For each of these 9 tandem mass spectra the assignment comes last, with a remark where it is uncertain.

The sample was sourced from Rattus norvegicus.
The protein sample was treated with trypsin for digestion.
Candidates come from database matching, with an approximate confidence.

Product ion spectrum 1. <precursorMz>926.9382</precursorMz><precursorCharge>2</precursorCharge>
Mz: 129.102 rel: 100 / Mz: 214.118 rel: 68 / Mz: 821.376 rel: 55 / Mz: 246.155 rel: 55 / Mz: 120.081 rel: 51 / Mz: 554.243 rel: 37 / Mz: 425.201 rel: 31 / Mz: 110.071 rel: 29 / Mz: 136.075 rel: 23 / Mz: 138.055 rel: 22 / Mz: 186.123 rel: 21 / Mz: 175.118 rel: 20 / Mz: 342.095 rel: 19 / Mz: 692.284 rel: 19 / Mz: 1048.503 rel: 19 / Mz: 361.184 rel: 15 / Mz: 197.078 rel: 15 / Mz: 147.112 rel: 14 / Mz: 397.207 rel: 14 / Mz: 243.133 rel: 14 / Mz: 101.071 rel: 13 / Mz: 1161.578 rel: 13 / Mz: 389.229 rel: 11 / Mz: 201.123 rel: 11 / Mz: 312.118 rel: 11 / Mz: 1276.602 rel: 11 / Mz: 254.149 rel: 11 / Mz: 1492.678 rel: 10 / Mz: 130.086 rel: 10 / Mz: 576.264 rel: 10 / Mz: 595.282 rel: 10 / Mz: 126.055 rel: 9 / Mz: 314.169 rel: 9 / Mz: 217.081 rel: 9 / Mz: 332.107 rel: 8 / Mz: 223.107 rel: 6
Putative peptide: [Carbamidomethyl]-VGFSEDINLPESFDAR (0.70)
Fragment ions:
129.102 → a1
214.118 → b2
821.376 → y7
246.155 → y2
120.081 → Imm-F
186.123 → a2
175.118 → y1
692.284 → b6
1048.503 → y9
361.184 → b3
1161.578 → y10
1276.602 → y11
1492.678 → b13
595.282 → y5
217.081 → SE internal
332.107 → SED internal

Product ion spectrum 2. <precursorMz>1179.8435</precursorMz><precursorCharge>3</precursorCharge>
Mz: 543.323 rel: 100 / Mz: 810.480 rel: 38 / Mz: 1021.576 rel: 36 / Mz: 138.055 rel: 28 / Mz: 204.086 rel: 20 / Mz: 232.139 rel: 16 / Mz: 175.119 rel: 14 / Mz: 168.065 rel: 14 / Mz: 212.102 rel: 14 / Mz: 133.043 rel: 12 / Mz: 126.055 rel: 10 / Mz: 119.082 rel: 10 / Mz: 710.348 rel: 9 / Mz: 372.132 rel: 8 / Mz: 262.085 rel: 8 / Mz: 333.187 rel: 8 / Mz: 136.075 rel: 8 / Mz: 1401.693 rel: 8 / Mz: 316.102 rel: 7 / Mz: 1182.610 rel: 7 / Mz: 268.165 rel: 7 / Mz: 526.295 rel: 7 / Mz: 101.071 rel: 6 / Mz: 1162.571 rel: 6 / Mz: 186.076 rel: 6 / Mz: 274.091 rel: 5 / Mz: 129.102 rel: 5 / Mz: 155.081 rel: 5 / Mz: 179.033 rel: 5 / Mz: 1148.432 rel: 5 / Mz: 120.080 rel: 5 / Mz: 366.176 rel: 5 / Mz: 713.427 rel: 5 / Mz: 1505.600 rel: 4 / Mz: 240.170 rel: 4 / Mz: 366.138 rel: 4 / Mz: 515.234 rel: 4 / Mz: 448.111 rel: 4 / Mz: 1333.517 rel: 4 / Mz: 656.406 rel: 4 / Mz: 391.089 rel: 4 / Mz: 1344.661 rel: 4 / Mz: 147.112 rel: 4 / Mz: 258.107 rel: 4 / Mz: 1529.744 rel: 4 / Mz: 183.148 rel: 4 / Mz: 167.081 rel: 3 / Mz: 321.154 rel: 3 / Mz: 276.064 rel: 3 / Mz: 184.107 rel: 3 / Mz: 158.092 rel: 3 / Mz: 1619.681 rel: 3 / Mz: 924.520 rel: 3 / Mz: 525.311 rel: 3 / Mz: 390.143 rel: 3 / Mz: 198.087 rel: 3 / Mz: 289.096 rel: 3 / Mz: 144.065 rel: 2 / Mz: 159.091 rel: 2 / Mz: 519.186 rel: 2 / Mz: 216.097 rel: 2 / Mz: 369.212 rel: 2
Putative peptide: TC[Carbamidomethyl]QEN[Deamidated]GRWDGQTAIC[Carbamidomethyl]DDGAGYC[Carbamidomethyl]PNPGIPIGTR (0.90)
Formula: C145H221N45O53S3; Calculated monoisotopic mass: 3536.5144 Da
Fragment ions:
543.323 → y5
810.480 → y8
1021.576 → y10
175.119 → y1
212.102 → PN internal
133.043 → Imm-C(cam)
372.132 → b3-H2O
262.085 → b2
333.187 → y3
136.075 → Imm-Y
1401.693 → y13
268.165 → PGI internal
526.295 → y5-NH3
101.071 → Imm-Q
155.081 → PG internal
1148.432 → b9
366.176 → PNPG internal
713.427 → y7
1505.600 → b13
515.234 → N[Deamidated]GRW internal
448.111 → C[Carbamidomethyl]DDG internal
1333.517 → b11
656.406 → y6
391.089 → C[Carbamidomethyl]DD internal
1344.661 → y12
258.107 → QE internal
1529.744 → y15
276.064 → C[Carbamidomethyl]D internal
184.107 → PN-CO internal
158.092 → y1-NH3
924.520 → y9
525.311 → y5-H2O
390.143 → b3
289.096 → C[Carbamidomethyl]Q internal
159.091 → Imm-W
519.186 → b4
369.212 → PIGT internal

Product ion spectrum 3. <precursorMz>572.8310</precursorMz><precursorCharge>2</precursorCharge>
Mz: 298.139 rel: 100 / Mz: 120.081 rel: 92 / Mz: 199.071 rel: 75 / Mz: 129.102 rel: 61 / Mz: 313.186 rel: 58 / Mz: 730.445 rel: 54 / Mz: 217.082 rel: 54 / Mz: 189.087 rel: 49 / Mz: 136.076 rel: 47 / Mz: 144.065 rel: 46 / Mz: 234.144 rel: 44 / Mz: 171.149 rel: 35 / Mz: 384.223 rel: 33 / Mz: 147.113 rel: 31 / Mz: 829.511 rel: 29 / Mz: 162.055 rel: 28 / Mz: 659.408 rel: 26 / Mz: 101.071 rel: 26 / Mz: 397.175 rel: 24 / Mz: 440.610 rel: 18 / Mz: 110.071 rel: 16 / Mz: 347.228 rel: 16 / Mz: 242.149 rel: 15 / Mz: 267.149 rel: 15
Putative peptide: DTVVALQALSK (0.99)
Formula: C50H89N13O17; Calculated monoisotopic mass: 1143.6499 Da
Fragment ions:
298.139 → b3-H2O
199.071 → b2-H2O
129.102 → y1-H2O
313.186 → ALQ internal
730.445 → y7
217.082 → b2
189.087 → a2
234.144 → y2
384.223 → ALQA internal
147.113 → y1
829.511 → y8
659.408 → y6
101.071 → Imm-Q
347.228 → y3
242.149 → LQ internal

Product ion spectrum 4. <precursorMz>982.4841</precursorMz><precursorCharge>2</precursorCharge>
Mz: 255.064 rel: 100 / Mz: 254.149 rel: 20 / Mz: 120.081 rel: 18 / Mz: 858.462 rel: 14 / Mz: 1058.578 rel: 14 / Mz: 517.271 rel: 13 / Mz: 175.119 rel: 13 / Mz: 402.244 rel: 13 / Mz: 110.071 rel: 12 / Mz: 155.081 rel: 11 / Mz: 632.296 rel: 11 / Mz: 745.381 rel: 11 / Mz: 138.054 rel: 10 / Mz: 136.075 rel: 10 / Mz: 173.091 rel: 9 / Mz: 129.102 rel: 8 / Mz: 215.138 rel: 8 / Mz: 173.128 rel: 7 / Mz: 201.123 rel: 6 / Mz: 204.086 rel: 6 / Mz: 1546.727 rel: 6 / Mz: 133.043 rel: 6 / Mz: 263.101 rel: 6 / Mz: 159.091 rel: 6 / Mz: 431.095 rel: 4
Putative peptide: ATVFDENESLLLDDNIR (0.99)
Formula: C84H134N22O32; Calculated monoisotopic mass: 1962.9535 Da
Fragment ions:
254.149 → b3-H2O
120.081 → Imm-F
858.462 → y7
1058.578 → y9
517.271 → y4
175.119 → y1
402.244 → y3
155.081 → b2-H2O
632.296 → y5
745.381 → y6
173.091 → b2
173.128 → TV-CO internal
201.123 → TV internal
263.101 → FD internal

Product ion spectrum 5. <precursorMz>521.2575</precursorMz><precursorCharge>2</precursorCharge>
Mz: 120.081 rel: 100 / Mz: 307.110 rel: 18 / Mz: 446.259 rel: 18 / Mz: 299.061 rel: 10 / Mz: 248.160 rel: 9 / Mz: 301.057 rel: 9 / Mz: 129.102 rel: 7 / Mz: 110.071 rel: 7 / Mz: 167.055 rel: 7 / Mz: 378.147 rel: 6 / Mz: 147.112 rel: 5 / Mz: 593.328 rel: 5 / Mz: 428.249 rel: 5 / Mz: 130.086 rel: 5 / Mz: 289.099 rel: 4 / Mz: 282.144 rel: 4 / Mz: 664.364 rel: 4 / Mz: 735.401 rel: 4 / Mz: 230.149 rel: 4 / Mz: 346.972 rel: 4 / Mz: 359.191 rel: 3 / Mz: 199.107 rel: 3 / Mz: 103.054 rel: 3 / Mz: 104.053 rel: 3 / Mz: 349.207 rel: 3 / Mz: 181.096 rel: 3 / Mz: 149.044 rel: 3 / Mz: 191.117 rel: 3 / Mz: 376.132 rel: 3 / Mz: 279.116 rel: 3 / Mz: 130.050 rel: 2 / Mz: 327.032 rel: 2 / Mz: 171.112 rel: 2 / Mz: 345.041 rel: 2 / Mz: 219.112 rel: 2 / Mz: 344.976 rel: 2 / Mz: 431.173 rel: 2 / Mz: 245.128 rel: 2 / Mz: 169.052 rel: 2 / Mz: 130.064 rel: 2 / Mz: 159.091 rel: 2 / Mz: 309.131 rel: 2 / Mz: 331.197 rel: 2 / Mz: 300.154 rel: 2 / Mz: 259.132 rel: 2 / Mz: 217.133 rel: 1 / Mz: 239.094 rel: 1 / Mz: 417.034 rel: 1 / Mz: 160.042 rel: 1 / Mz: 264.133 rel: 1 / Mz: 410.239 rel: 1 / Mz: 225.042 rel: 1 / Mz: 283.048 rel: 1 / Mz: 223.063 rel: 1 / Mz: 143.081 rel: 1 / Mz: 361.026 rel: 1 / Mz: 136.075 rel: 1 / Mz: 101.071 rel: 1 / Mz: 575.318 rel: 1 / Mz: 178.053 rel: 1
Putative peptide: [Formyl]-MFAAFPTTK (0.85)
Formula: C49H72N10O13S; Calculated monoisotopic mass: 1040.5001 Da
Fragment ions:
120.081 → Imm-F
307.110 → b2
446.259 → y4
248.160 → y2
129.102 → y1-H2O
378.147 → b3
147.112 → y1
593.328 → y5
428.249 → y4-H2O
130.086 → y1-NH3
289.099 → b2-H2O
282.144 → PTT-H2O internal
664.364 → y6
735.401 → y7
230.149 → y2-H2O
199.107 → PT internal
104.053 → Imm-M
349.207 → y3
181.096 → PT-H2O internal
191.117 → FA-CO internal
279.116 → a2
171.112 → PT-CO internal
219.112 → FA internal
431.173 → b4-H2O
245.128 → FP internal
331.197 → y3-H2O
300.154 → PTT internal
217.133 → FP-CO internal
160.042 → b1
143.081 → AA internal
575.318 → y5-H2O

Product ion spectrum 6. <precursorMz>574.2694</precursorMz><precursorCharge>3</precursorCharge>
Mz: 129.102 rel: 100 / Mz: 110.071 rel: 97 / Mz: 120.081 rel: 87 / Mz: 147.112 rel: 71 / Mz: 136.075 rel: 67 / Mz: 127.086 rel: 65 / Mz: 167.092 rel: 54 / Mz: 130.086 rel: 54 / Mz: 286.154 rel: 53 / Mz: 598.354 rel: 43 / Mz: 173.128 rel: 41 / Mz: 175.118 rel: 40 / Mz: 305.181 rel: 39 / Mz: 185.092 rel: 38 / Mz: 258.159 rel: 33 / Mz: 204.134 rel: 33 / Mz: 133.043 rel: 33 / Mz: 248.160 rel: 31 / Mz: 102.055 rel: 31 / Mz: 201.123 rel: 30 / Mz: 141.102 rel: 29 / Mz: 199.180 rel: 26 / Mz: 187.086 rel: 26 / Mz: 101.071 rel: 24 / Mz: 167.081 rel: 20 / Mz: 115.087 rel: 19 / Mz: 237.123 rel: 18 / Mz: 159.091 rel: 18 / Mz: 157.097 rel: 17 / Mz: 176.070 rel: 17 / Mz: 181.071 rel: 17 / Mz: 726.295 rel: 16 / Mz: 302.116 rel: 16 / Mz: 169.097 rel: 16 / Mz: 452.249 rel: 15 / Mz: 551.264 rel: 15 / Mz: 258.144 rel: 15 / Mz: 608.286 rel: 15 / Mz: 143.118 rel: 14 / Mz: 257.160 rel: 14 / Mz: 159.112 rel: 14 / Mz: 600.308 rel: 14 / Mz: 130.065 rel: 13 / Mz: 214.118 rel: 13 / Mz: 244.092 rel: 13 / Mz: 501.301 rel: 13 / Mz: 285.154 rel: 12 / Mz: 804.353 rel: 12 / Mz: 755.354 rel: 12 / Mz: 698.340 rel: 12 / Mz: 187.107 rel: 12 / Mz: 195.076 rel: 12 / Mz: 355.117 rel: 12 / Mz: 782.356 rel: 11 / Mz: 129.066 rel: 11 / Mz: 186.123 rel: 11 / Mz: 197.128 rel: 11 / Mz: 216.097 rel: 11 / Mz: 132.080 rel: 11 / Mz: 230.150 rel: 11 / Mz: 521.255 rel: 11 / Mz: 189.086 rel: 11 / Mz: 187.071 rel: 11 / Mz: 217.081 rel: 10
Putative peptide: ISLC[Carbamidomethyl]HGNPSFSSE[Carbamidomethyl]TK (0.70)
Fragment ions:
129.102 → y1-H2O
110.071 → Imm-H
120.081 → Imm-F
147.112 → y1
130.086 → y1-NH3
173.128 → a2
133.043 → Imm-C(cam)
248.160 → y2
201.123 → b2
608.286 → y5
804.353 → y14++
755.354 → y6
355.117 → C[Carbamidomethyl]HG internal
782.356 → b7
230.150 → y2-H2O
521.255 → y4

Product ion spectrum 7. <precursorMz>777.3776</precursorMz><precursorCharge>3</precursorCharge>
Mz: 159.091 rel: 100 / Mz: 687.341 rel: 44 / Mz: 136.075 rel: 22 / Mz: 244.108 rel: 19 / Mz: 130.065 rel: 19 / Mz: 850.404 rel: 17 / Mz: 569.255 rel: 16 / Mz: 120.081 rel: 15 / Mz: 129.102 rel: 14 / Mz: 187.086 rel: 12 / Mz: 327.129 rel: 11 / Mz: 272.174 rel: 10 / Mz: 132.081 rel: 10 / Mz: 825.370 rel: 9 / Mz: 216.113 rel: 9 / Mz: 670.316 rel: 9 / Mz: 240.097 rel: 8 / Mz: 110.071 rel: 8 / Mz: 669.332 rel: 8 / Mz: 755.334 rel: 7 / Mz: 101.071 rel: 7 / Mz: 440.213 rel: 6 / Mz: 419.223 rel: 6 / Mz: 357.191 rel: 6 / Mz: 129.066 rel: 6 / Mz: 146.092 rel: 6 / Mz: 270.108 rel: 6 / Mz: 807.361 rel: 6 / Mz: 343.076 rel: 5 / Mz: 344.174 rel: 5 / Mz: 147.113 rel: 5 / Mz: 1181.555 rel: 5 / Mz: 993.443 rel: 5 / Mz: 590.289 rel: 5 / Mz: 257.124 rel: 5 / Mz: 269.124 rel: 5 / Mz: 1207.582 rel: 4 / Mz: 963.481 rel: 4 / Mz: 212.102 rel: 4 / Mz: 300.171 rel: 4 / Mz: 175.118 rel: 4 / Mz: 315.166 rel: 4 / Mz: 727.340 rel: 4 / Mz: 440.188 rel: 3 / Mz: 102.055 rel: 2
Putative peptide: QQPGN[Deamidated]GLEWIGWIYPGNGNTK (0.90)
Formula: C106H152N28O32; Calculated monoisotopic mass: 2329.1127 Da
Fragment ions:
159.091 → Imm-W
687.341 → y7
136.075 → Imm-Y
244.108 → GW internal
850.404 → y8
569.255 → PGN[Deamidated]GLE internal
129.102 → y1-H2O
327.129 → PGN[Deamidated]G internal
272.174 → WI-CO internal
825.370 → b8
216.113 → GW-CO internal
670.316 → y7-NH3
240.097 → b2-NH3
669.332 → y7-H2O
101.071 → a1
440.213 → PGN[Deamidated]GL internal
419.223 → y4
357.191 → WIG internal
270.108 → PGN[Deamidated] internal
807.361 → b8-H2O
344.174 → y7++
147.113 → y1
1181.555 → b11
993.443 → b9-H2O
590.289 → y6
257.124 → b2
269.124 → PGN internal
963.481 → y9
300.171 → WI internal
440.188 → PGNGN internal
102.055 → Imm-E

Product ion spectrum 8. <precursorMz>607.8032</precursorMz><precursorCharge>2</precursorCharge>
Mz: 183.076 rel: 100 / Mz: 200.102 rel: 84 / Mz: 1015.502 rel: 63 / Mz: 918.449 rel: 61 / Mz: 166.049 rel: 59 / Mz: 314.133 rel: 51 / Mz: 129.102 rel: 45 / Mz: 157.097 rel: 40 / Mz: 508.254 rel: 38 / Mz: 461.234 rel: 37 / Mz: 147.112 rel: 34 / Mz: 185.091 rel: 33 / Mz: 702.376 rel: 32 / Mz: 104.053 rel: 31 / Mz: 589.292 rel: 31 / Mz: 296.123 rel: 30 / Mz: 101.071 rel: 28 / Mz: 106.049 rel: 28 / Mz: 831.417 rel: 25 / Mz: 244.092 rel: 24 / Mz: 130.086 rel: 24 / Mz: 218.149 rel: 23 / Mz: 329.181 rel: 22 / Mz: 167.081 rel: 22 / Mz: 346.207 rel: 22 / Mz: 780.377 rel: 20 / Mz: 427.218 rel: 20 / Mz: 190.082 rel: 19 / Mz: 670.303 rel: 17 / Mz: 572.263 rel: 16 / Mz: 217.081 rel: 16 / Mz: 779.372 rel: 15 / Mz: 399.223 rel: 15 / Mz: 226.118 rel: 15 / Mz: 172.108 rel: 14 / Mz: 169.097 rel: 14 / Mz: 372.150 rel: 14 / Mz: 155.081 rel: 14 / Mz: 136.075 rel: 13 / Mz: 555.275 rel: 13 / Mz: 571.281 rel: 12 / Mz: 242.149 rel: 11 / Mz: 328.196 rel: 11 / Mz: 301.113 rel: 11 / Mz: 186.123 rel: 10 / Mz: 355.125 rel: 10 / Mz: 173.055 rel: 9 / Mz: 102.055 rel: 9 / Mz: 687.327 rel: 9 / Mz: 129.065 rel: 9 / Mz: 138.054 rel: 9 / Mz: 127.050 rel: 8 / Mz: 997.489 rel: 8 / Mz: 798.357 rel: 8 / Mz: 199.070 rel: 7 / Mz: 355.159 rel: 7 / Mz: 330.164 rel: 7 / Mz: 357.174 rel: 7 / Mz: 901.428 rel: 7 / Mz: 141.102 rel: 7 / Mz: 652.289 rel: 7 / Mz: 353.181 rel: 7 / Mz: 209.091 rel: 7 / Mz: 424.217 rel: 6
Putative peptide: AQPSEIQN[Deamidated]QAK (0.99)
Formula: C50H83N15O20; Calculated monoisotopic mass: 1213.5939 Da
Fragment ions:
183.076 → b2-NH3
200.102 → b2
1015.502 → y9
918.449 → y8
314.133 → PSE internal
129.102 → y1-H2O
157.097 → PS-CO internal
508.254 → y9++
461.234 → y4
147.112 → y1
185.091 → PS internal
702.376 → y6
589.292 → y5
296.123 → PSE-H2O internal
101.071 → Imm-Q
831.417 → y7
244.092 → QN[Deamidated] internal
130.086 → y1-NH3
218.149 → y2
329.181 → y3-NH3
167.081 → PS-H2O internal
346.207 → y3
427.218 → PSEI internal
670.303 → PSEIQN[Deamidated] internal
572.263 → y5-NH3
217.081 → SE internal
226.118 → QP internal
172.108 → a2
372.150 → QN[Deamidated]Q internal
555.275 → PSEIQ internal
242.149 → IQ internal
328.196 → y3-H2O
102.055 → Imm-E
997.489 → y9-H2O
199.070 → SE-H2O internal
330.164 → SEI internal
357.174 → IQN[Deamidated] internal
901.428 → y8-NH3

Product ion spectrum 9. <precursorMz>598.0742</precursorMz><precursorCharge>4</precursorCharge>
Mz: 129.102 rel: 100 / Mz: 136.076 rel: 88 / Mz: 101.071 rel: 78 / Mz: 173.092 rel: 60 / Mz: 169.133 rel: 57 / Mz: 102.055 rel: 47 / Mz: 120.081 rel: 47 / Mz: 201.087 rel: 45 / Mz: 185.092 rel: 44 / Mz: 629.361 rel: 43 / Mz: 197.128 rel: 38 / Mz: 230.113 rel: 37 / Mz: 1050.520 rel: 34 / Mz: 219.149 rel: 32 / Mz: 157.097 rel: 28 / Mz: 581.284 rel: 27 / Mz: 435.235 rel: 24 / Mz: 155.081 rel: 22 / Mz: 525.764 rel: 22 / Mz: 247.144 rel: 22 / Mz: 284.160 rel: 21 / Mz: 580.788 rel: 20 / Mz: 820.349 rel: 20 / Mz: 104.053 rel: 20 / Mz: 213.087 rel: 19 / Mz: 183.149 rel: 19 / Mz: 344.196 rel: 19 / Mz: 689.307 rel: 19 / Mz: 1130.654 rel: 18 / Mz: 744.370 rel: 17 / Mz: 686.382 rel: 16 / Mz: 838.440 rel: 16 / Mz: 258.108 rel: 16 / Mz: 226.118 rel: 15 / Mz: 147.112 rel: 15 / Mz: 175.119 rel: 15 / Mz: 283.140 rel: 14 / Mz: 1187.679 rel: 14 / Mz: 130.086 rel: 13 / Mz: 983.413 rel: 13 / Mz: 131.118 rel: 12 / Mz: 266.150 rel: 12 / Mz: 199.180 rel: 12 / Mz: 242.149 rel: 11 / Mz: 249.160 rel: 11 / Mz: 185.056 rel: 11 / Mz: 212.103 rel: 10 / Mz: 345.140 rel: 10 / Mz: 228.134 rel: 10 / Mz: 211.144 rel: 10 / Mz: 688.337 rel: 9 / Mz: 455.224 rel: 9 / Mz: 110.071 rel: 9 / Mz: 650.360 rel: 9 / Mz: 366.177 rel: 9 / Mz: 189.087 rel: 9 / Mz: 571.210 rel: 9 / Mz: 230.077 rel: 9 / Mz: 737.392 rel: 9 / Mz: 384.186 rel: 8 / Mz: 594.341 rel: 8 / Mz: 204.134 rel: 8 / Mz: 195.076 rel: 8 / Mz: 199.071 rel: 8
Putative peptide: none found